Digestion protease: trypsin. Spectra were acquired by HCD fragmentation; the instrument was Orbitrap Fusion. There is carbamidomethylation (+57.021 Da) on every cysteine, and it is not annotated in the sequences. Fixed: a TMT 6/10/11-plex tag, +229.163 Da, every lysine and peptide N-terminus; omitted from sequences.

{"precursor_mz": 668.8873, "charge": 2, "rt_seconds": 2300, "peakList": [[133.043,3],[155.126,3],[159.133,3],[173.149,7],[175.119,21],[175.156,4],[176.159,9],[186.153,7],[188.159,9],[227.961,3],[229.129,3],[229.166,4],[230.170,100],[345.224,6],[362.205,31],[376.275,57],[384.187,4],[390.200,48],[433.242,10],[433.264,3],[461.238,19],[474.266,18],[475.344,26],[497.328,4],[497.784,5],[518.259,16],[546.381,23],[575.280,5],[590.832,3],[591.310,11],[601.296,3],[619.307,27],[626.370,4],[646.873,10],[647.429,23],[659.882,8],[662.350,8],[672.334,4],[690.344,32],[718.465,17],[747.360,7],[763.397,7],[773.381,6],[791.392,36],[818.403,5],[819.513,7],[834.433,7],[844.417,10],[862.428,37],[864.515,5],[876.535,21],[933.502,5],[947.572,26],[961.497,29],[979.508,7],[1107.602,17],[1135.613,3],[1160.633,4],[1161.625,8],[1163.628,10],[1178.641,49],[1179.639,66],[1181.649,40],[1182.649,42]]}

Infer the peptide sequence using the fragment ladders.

The 2+ precursor at m/z 668.8873 corresponds to a neutral mass of 1335.760 Da.

Start at 19.018 (water plus a proton) and follow the y series from the C-terminus:
y1 376.275: +357.257 = K(+229.16)
y2 475.344: +99.069 = V
y3 546.381: +71.037 = A
y4 647.429: +101.048 = T
y5 718.465: +71.036 = A
y6 819.513: +101.048 = T
y7 876.535: +57.022 = G
y8 947.572: +71.037 = A
From the end of the y ladder to the whole peptide (MH+): 389.20 = C(+57.02) with the terminal +229.16

b ions: N-terminus first, starting mass one proton (1.007):
b1 390.200: +389.193 = C(+57.02) with the terminal +229.16
b2 461.238: +71.038 = A
b3 518.259: +57.021 = G
b4 619.307: +101.048 = T
b5 690.344: +71.037 = A
b6 791.392: +101.048 = T
b7 862.428: +71.036 = A
b8 961.497: +99.069 = V
Whole peptide (MH+, less water) minus the last b ion: 357.26 = K(+229.16)

It matches CAGTATAVK, which is 1335.759 Da by calculation.

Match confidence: 99%
Explained peaks: 133.043 -> immonium C(cam), 230.170 -> intact tag, 362.205 -> a1+, 376.275 -> y1+, 390.200 -> b1+, 433.242 -> a2+, 461.238 -> b2+, 475.344 -> y2+, 518.259 -> b3+, 546.381 -> y3+, 591.310 -> a4+, 601.296 -> b4-H2O+, 619.307 -> b4+, 647.429 -> y4+, 659.882 -> precursor-H2O++, 662.350 -> a5+, 672.334 -> b5-H2O+, 690.344 -> b5+, 718.465 -> y5+, 763.397 -> a6+, 773.381 -> b6-H2O+, 791.392 -> b6+, 819.513 -> y6+, 834.433 -> a7+, 844.417 -> b7-H2O+, 862.428 -> b7+, 876.535 -> y7+, 933.502 -> a8+, 947.572 -> y8+, 961.497 -> b8+